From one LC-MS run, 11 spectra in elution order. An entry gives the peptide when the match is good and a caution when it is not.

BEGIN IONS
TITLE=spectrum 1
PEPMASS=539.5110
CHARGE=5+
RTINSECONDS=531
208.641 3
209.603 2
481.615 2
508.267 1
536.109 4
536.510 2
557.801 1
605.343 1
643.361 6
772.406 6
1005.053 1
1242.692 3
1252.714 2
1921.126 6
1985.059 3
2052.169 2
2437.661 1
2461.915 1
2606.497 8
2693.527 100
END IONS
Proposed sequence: PKRKAKGDAKGDKAKVKDEPQRRS (0.90)
Assignments: 508.267 is y8(2+), 536.109 is prec-17(5+), 557.801 is y9(2+), 643.361 is y5, 772.406 is y6, 1242.692 is y10, 1252.714 is b12, 1985.059 is y18, 2693.527 is prec

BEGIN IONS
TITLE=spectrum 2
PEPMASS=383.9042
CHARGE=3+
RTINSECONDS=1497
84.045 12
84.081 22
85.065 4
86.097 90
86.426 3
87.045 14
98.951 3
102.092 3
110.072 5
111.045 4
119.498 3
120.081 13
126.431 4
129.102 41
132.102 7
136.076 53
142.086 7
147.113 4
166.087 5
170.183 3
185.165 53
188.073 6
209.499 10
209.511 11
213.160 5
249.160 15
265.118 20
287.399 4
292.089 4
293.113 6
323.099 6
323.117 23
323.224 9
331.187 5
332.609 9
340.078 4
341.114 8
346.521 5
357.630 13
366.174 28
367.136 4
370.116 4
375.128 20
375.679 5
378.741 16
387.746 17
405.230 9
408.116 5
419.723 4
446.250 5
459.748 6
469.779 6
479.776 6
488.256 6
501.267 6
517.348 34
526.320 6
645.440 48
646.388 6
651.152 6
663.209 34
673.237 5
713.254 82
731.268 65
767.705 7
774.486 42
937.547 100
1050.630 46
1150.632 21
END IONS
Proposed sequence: VIYEKTIRK (0.99)
Assignments: 84.045 is Imm-E-18, 84.081 is Imm-K-17, 86.097 is Imm-L/I, 129.102 is y1-18, 136.076 is Imm-Y, 147.113 is y1, 185.165 is a2, 213.160 is b2, 265.118 is internal-YE-28, 293.113 is internal-YE, 323.224 is y5(2+), 378.741 is y6-18(2+), 387.746 is y6(2+), 517.348 is y4, 645.440 is y5, 774.486 is y6, 937.547 is y7, 1050.630 is y8

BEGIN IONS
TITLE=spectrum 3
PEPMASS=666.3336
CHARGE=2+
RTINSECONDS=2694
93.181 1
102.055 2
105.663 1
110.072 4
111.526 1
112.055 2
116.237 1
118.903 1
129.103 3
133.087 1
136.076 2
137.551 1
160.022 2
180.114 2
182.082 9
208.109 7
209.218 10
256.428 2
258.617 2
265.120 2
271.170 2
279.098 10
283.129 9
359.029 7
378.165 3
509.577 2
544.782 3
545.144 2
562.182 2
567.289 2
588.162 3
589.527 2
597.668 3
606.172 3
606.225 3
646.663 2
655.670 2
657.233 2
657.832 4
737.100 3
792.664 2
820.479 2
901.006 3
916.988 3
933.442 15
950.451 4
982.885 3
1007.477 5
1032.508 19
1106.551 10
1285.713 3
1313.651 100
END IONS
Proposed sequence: QPVGPERGEVTY (0.90)
Assignments: 102.055 is Imm-E, 136.076 is Imm-Y, 182.082 is y1, 208.109 is b2-18, 265.120 is y2-18, 283.129 is y2, 567.289 is b11-17(2+), 933.442 is b9-17, 1007.477 is y9, 1032.508 is b10-17, 1106.551 is y10

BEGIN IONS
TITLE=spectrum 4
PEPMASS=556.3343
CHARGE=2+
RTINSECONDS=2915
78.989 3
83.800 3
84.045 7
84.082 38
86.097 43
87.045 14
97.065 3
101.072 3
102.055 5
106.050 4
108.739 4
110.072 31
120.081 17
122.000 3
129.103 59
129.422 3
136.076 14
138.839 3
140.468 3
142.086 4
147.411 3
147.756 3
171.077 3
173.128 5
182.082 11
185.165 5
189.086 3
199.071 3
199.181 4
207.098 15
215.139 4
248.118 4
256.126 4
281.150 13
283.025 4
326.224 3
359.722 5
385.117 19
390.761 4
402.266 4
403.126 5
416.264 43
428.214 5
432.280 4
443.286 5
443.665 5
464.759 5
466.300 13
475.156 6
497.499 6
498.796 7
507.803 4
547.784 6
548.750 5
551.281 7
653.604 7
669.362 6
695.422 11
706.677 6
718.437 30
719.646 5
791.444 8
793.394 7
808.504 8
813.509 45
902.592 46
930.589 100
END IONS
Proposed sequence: KRGFTKLVY (0.75)
Assignments: 84.082 is Imm-K-17, 86.097 is Imm-L/I, 120.081 is Imm-F, 136.076 is Imm-Y, 182.082 is y1, 281.150 is y2, 359.722 is b6(2+), 416.264 is b7(2+), 718.437 is b6, 813.509 is b7-18, 902.592 is a8, 930.589 is b8

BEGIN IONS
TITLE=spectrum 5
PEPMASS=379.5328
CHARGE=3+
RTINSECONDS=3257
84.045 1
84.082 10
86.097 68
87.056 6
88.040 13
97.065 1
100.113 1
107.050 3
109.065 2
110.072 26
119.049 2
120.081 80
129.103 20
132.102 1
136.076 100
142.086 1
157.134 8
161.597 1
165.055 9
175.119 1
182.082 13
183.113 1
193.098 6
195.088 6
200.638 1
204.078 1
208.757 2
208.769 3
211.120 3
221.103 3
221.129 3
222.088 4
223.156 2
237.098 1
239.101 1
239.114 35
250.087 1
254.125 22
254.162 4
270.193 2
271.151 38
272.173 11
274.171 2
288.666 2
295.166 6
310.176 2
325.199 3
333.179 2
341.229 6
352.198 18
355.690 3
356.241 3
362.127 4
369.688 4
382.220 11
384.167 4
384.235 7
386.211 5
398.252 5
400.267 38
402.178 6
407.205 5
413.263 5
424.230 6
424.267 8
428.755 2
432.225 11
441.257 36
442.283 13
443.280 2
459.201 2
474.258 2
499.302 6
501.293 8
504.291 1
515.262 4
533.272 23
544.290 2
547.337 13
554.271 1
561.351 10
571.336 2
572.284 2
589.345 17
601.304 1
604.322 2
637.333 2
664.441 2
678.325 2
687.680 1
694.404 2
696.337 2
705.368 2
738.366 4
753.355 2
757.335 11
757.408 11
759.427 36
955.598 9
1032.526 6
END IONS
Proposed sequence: NRLGYTHLY (0.99)
Assignments: 86.097 is Imm-L/I, 87.056 is a1, 110.072 is Imm-H, 136.076 is Imm-Y, 182.082 is y1, 211.120 is internal-TH-28, 221.103 is internal-TH-18, 239.114 is internal-TH, 254.125 is b2-17, 271.151 is b2, 295.166 is y2, 352.198 is internal-THL, 356.241 is a3, 384.167 is internal-YTH-18, 384.235 is b3, 402.178 is internal-YTH, 413.263 is a4, 424.230 is b4-17, 432.225 is y3, 441.257 is b4, 459.201 is internal-GYTH, 515.262 is y4-18, 533.272 is y4, 604.322 is b5, 678.325 is y5-18, 696.337 is y5, 705.368 is b6, 753.355 is y6
Apparently also in the isolation window: RLATFFPRK, 3+, precursor 379.23. Ions: 270.193 is b2, 341.229 is b3, 400.267 is y3, 547.337 is y4, 589.345 is b5, 694.404 is y5

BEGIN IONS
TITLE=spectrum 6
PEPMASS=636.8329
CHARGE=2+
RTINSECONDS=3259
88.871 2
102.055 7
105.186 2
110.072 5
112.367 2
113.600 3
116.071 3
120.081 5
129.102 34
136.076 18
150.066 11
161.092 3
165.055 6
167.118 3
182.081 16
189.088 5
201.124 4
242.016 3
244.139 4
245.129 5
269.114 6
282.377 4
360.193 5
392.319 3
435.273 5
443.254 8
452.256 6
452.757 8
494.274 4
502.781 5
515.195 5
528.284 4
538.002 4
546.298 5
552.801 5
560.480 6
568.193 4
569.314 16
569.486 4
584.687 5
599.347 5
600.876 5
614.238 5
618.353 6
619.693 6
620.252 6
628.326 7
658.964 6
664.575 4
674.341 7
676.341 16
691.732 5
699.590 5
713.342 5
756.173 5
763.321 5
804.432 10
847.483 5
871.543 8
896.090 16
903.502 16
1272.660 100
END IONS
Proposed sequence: SRFLGDKVTSY (0.99)
Assignments: 120.081 is Imm-F, 136.076 is Imm-Y, 182.081 is y1, 244.139 is b2, 269.114 is y2, 443.254 is b8-18(2+), 452.256 is b8(2+), 494.274 is b9-17(2+), 502.781 is b9(2+), 546.298 is b10(2+), 628.326 is prec-17(2+), 676.341 is b6, 804.432 is b7, 903.502 is b8, 1272.660 is prec

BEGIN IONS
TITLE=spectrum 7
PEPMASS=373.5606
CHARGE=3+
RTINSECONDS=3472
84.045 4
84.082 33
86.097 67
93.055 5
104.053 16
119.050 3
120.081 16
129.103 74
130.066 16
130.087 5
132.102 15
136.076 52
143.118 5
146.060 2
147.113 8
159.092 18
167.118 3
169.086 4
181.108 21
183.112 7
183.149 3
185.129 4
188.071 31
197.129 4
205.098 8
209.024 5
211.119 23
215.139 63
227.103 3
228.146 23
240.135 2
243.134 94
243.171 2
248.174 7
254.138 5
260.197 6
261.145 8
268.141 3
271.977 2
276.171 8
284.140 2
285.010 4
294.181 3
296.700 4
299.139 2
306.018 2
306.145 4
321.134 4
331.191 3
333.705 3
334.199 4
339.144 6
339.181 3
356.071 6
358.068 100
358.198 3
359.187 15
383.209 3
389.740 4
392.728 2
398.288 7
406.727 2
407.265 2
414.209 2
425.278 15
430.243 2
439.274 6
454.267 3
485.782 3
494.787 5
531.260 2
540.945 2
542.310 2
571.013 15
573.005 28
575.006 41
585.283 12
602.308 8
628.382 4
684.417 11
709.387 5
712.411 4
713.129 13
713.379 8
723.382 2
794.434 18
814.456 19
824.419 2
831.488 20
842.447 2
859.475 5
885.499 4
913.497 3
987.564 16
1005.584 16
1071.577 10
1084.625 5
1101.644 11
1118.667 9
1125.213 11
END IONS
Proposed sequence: QREKGIFKL (0.90)
Assignments: 84.045 is Imm-E-18, 84.082 is Imm-K-17, 86.097 is Imm-L/I, 120.081 is Imm-F, 132.102 is y1, 243.171 is y2-17, 260.197 is y2, 268.141 is b2-17, 407.265 is y3, 414.209 is b3, 430.243 is b7(2+), 485.782 is b8-17(2+), 542.310 is b4, 684.417 is a6, 712.411 is b6, 831.488 is a7, 842.447 is b7-17, 859.475 is b7, 987.564 is b8, 1118.667 is prec

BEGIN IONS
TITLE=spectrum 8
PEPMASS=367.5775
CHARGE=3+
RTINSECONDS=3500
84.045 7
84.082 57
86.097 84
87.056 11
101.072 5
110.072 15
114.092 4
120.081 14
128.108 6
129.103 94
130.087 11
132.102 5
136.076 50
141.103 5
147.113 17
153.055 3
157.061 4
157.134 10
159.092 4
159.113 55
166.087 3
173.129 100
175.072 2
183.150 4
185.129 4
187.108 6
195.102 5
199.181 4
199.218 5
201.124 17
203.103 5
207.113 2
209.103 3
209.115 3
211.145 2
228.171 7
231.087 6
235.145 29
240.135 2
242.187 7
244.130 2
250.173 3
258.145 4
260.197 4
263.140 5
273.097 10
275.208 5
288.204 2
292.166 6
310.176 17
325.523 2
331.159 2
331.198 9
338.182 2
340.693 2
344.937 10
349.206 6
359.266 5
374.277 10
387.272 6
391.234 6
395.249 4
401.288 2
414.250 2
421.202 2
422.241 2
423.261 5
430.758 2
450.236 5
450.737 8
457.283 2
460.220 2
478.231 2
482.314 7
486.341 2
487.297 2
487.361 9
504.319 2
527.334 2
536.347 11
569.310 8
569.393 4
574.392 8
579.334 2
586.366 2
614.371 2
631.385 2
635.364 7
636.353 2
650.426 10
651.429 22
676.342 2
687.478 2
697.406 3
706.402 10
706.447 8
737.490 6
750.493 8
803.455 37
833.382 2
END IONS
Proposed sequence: KVWLSIVKK (0.99)
Assignments: 84.082 is Imm-K-17, 86.097 is Imm-L/I, 129.103 is y1-18, 130.087 is y1-17, 147.113 is y1, 159.092 is Imm-W, 211.145 is b2-17, 228.171 is b2, 275.208 is y2, 374.277 is y3, 414.250 is b3, 487.361 is y4, 527.334 is b4, 574.392 is y5, 614.371 is b5, 687.478 is y6

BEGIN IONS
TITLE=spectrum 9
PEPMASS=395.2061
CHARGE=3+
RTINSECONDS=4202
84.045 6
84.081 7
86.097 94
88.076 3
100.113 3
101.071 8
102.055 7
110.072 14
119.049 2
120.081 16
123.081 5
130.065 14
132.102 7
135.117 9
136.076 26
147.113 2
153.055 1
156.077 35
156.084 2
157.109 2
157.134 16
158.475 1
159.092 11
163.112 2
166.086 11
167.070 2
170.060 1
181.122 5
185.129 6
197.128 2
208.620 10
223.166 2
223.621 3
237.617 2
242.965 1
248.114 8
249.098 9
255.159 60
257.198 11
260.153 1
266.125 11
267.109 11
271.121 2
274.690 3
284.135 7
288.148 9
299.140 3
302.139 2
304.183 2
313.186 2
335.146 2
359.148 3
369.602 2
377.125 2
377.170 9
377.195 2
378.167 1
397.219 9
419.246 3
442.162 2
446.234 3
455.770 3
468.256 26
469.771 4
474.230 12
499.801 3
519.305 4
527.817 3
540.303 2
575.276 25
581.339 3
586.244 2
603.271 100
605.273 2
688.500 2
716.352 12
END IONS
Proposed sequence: RMWEIAIQH (0.99)
Assignments: 84.045 is Imm-E-18, 86.097 is Imm-L/I, 101.071 is Imm-Q, 102.055 is Imm-E, 110.072 is Imm-H, 156.077 is y1, 157.134 is internal-IA-28, 159.092 is Imm-W, 185.129 is internal-IA, 237.617 is b3(2+), 260.153 is a2, 266.125 is y2-18, 267.109 is y2-17, 271.121 is b2-17, 284.135 is y2, 288.148 is b2, 302.139 is b4(2+), 313.186 is internal-AIQ, 397.219 is y3, 446.234 is a3, 468.256 is y4, 474.230 is b3, 575.276 is a4, 581.339 is y5, 586.244 is b4-17, 603.271 is b4, 716.352 is b5

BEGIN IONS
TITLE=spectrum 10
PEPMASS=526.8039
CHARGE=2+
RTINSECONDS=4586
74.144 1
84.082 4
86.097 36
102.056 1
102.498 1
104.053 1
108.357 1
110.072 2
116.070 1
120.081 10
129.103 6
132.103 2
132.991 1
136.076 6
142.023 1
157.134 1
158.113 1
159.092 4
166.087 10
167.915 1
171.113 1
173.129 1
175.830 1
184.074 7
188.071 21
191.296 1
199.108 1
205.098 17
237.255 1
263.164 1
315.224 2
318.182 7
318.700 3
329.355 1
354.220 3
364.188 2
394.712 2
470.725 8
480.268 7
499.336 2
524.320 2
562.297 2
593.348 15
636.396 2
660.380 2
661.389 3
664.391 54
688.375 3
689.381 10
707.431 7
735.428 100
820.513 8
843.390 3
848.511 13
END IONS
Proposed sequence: VRSHLAALW (0.98)
Assignments: 86.097 is Imm-L/I, 110.072 is Imm-H, 159.092 is Imm-W, 205.098 is y1, 318.182 is y2, 480.268 is b4, 593.348 is b5, 636.396 is a6, 664.391 is b6, 707.431 is a7, 735.428 is b7, 820.513 is a8, 848.511 is b8

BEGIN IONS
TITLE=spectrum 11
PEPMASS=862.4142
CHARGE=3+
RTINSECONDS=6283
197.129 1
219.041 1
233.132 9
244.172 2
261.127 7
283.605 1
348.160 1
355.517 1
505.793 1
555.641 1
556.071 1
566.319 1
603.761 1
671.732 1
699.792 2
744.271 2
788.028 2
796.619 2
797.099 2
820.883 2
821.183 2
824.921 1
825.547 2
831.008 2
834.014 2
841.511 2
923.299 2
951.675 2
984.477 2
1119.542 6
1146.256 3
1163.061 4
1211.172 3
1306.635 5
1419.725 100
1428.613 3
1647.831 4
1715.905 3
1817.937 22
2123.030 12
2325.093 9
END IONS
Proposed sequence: M(ox)LSDSSMGLLDPSVEETFRADRL (0.90)
Assignments: 197.129 is b2-64, 233.132 is a2, 261.127 is b2, 348.160 is b3, 1119.542 is y20(2+), 1163.061 is y21(2+), 1419.725 is y12, 1647.831 is y14, 1817.937 is y16, 2123.030 is y19, 2325.093 is y21

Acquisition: The analysed material came from Homo sapiens. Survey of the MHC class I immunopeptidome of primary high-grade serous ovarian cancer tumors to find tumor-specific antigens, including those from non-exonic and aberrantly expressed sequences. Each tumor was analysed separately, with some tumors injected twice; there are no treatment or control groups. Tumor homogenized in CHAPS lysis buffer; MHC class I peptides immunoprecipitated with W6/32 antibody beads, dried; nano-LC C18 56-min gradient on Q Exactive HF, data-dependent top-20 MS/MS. Data were acquired on peptides that had not been treated with a protease. The instrument in this experiment was Q Exactive HF.